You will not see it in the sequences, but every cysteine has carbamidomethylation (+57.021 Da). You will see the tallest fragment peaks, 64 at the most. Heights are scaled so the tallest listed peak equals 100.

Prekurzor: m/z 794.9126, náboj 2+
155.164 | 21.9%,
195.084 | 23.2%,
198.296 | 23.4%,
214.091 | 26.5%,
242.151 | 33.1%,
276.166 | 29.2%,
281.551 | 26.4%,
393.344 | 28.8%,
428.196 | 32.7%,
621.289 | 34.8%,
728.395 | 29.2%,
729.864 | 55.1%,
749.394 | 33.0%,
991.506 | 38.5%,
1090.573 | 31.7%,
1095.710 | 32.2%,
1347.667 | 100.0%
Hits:
#1 IQQEVEIKDTETR, 0.90
Modifications: none
Monoisotopic mass: 1587.8104 Da
Precursor error: +0.1 ppm
Matched intensity: 54%
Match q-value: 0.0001
Ion assignments: 242.151 [b2], 276.166 [y2], 621.289 [y5], 729.864 [y12-17(2+)], 991.506 [y8], 1090.573 [y9], 1347.667 [y11]

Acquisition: Species listed for the study: Spodoptera frugiperda and Trichoplusia ni. The digestion used trypsin. Fragment m/z values are singly charged equivalents where a charge could be assigned, and as recorded otherwise.